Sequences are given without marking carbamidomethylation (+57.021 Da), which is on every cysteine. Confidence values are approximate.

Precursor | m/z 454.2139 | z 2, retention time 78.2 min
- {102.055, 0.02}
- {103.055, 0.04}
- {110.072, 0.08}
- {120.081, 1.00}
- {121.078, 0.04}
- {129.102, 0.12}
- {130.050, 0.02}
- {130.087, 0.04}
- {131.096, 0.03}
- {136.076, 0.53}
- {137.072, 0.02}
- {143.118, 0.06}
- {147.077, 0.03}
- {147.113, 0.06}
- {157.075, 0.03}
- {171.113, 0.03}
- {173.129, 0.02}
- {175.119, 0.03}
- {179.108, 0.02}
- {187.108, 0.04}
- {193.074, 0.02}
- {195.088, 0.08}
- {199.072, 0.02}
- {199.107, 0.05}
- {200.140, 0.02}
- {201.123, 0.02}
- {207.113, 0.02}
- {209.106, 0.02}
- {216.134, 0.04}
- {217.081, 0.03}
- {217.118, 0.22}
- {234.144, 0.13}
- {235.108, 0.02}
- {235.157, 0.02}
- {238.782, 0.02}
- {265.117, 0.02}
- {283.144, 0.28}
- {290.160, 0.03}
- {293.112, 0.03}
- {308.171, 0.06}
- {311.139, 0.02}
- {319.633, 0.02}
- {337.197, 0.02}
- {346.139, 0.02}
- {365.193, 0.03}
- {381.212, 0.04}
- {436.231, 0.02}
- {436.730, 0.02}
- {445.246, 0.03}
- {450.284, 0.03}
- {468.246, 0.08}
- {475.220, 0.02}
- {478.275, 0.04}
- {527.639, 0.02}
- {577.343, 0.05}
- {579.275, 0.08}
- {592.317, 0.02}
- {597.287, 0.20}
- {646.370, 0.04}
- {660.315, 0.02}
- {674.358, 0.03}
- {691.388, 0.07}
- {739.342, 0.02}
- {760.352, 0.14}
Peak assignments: immonium E at 102.055, immonium F at 120.081, y1-H2O at 129.102, y1-NH3 at 130.087, immonium Y at 136.076, y1 at 147.113, int. ES-H2O at 199.072, int. SF-CO at 207.113, y2-H2O at 216.134, int. ES at 217.081, y2-NH3 at 217.118, y2 at 234.144, int. SF at 235.108, int. YE-CO at 265.117, a2 at 283.144, int. YE at 293.112, b2 at 311.139, y3 at 381.212, y4 at 468.246, y5-H2O at 579.275, y5 at 597.287, y6 at 760.352
Best candidate: FYESFSK
Probability: 99%
Taxon: Physcomitrium patens
Order taken from the database: none

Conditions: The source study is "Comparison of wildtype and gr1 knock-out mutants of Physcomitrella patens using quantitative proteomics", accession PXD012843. The sample derives from Physcomitrium patens. Conditions of this sample: material: protonema; treatment: high light; time: 1 h; mixed genotypes: wild type background (plastid roGFP2 sensor line) and gr1 knockout. The digest was prepared with trypsin. Instrument: Q Exactive, HCD.